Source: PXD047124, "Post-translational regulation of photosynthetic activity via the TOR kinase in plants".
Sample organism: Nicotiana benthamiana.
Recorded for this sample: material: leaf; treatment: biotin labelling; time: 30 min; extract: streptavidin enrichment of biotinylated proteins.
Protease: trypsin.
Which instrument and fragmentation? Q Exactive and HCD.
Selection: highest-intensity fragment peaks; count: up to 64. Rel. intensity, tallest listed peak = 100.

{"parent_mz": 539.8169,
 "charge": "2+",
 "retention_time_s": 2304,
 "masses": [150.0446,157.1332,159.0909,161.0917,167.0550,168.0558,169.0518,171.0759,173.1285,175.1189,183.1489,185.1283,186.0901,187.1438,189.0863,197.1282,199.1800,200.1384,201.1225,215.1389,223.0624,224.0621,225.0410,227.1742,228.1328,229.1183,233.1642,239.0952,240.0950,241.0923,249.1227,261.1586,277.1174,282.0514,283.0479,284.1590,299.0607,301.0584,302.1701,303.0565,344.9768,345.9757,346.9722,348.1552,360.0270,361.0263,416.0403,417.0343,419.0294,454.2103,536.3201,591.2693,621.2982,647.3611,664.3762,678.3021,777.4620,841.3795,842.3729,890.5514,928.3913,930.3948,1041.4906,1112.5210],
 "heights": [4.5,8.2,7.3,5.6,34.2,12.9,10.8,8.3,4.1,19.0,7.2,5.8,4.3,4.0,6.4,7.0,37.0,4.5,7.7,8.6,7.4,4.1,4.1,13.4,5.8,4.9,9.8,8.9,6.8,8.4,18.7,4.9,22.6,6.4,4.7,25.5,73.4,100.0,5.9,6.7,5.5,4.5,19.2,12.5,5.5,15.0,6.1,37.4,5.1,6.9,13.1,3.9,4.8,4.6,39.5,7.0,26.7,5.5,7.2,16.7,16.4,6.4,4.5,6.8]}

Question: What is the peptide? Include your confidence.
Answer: STLIQTLFR
Reliability: 99%

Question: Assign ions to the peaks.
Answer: 664.3762 -> y5, 777.4620 -> y6, 284.1590 -> b3-H2O, 175.1189 -> y1, 890.5514 -> y7, 536.3201 -> y4, 171.0759 -> b2-H2O, 189.0863 -> b2, 302.1701 -> b3, 161.0917 -> a2, 647.3611 -> y5-NH3